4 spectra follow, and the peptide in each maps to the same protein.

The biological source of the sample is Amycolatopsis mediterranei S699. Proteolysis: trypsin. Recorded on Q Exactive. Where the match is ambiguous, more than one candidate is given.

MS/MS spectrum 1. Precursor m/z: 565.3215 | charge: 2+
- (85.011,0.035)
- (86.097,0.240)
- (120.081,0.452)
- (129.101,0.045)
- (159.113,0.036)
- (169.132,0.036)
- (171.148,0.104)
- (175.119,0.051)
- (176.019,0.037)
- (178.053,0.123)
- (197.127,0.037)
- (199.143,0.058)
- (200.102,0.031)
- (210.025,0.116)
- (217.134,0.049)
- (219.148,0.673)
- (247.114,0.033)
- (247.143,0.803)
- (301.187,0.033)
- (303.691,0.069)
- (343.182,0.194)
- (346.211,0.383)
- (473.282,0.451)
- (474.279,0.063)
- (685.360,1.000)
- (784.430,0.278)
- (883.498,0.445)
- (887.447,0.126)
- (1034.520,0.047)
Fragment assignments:
175.119 → y1
473.282 → y4
685.360 → y6
343.182 → y6^2
784.430 → y7
883.498 → y8
247.143 → b2
346.211 → b3
219.148 → a2
169.132 → int. VP-CO
171.148 → int. VV-CO
197.127 → int. VP
199.143 → int. VV
86.097 → imm. L/I
120.081 → imm. F
Candidates:
#1 FVVVPDGLQR (firm)

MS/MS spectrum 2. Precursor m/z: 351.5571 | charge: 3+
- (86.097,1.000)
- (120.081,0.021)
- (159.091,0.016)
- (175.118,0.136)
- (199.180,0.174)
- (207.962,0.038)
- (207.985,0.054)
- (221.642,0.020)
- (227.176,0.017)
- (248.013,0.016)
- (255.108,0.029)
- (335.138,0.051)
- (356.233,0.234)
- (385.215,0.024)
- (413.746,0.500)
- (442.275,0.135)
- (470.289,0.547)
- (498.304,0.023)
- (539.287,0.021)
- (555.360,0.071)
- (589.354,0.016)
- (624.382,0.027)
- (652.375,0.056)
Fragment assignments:
175.118 → y1
442.275 → y4
221.642 → y4^2
555.360 → y5
356.233 → y6^2
413.746 → y7^2
470.289 → y8^2
227.176 → b2
498.304 → b4
199.180 → a2
86.097 → imm. L/I
Candidates:
#1 LIDRLPGLR (firm)

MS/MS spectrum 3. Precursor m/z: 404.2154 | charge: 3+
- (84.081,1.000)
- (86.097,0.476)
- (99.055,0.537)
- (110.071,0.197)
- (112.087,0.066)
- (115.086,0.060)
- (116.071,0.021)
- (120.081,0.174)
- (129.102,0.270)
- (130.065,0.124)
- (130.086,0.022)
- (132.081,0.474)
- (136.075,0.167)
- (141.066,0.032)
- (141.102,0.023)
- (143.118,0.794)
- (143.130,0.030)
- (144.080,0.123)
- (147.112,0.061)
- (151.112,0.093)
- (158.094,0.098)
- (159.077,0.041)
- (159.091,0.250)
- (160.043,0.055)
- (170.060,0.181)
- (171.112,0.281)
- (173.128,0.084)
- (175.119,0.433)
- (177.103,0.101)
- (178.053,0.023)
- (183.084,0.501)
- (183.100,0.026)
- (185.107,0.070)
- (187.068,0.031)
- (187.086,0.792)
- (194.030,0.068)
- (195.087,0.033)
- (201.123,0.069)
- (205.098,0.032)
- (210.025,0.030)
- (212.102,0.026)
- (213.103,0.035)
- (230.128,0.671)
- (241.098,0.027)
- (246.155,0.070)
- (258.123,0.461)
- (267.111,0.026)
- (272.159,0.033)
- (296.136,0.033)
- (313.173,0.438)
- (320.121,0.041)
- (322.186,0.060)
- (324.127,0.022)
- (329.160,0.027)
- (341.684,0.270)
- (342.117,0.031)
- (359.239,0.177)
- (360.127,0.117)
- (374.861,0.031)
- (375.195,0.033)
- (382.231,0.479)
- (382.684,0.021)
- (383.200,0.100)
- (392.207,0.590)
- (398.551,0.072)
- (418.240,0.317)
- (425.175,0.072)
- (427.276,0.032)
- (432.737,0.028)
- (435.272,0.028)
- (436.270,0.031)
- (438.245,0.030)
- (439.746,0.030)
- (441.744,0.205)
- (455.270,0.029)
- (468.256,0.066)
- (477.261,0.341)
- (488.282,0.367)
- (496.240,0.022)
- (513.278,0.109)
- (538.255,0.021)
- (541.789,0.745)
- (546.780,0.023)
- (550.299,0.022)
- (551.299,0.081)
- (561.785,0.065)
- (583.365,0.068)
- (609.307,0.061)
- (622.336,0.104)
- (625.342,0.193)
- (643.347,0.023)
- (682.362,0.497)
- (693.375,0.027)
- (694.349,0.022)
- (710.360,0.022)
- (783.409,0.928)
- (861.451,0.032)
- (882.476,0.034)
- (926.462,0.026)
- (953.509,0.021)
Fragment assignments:
175.119 → y1
246.155 → y2
359.239 → y3
488.282 → y4
625.342 → y5
313.173 → y5^2
682.362 → y6
341.684 → y6^2
783.409 → y7
392.207 → y7^2
882.476 → y8
441.744 → y8^2
953.509 → y9
477.261 → y9^2
258.123 → b2
329.160 → b3
158.094 → y1-NH3
383.200 → y7-H2O^2
432.737 → y8-H2O^2
468.256 → y9-H2O^2
561.785 → y10-NH3^2
230.128 → a2
141.066 → int. TG-H2O
143.118 → int. AV-CO
159.077 → int. TG
171.112 → int. AV
173.128 → int. VT-CO
195.087 → int. GH
201.123 → int. VT
267.111 → int. HE
272.159 → int. AVT
296.136 → int. TGH
324.127 → int. GHE
425.175 → int. TGHE
86.097 → imm. L/I
110.071 → imm. H
112.087 → imm. R-NH3
159.091 → imm. W
Candidates:
#1 AWAVTGHELAR (firm)

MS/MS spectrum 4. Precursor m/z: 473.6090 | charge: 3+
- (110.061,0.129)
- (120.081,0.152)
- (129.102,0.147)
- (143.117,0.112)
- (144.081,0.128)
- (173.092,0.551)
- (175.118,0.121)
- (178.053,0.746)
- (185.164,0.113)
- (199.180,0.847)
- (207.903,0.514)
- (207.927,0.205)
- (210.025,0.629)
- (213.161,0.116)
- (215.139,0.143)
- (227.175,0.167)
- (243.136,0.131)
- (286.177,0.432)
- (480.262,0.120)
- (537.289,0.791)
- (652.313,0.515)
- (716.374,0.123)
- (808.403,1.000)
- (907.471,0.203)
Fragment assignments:
175.118 → y1
480.262 → y4
537.289 → y5
652.313 → y6
808.403 → y8
907.471 → y9
227.175 → b2
199.180 → a2
173.092 → int. TA
185.164 → int. LV-CO
213.161 → int. LV
215.139 → int. LT
286.177 → int. LTA
Candidates:
#1 LLTALVGVDGPAHR (firm)

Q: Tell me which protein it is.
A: Cytochrome P450 (RAM_03250, A0A9R0NRB2).

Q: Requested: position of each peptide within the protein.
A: AWAVTGHELAR (41-51), LLTALVGVDGPAHR (89-102), FVVVPDGLQR (283-292), LIDRLPGLR (369-377).

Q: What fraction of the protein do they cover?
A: Of the 403 residues in the protein, the peptides cover 44, or 11%.